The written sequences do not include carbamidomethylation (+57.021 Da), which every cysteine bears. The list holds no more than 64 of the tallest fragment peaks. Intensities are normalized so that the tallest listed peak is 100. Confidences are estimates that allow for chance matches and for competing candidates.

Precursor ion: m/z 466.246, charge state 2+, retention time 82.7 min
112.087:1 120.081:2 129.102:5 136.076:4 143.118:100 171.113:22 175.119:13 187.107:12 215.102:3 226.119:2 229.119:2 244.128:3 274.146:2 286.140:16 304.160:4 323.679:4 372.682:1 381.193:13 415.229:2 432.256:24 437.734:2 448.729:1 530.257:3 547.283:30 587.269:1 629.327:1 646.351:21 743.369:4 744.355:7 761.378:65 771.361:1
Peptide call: GIDVDKER
Confidence: 99%
Close rivals: none
Modified residues: none
Share of listed intensity explained: 96%
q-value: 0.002
From protein: 30S ribosomal protein S1 (rpsA, Q1LQG8)
Specificity: one end was not made by the enzyme
Stretches of unproven order: none
Peak identities:
ion	m/z
y1	175.12
y2	304.16
y3	432.26
y4	547.28
y4²⁺	274.15
y5	646.35
y5²⁺	323.68
y6	761.38
y6²⁺	381.19
y7²⁺	437.73
b2	171.11
b3	286.14
y3-NH3	415.23
y4-NH3	530.26
y5-NH3	629.33
y6-H2O	743.37
y6-NH3	744.36
y6-NH3²⁺	372.68
a2	143.12
int(DV-CO)	187.11
int(DV)	215.10
int(ID)	229.12
int(DK)	244.13
immonium R-NH3	112.09

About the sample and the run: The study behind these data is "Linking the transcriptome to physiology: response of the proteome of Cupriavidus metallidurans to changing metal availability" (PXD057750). Sample origin: Cupriavidus metallidurans CH34. The sample: medium: Tris-buffered mineral salt medium with sodium gluconate. Protease: trypsin. Spectra from Orbitrap Exploris 480, fragmentation method HCD.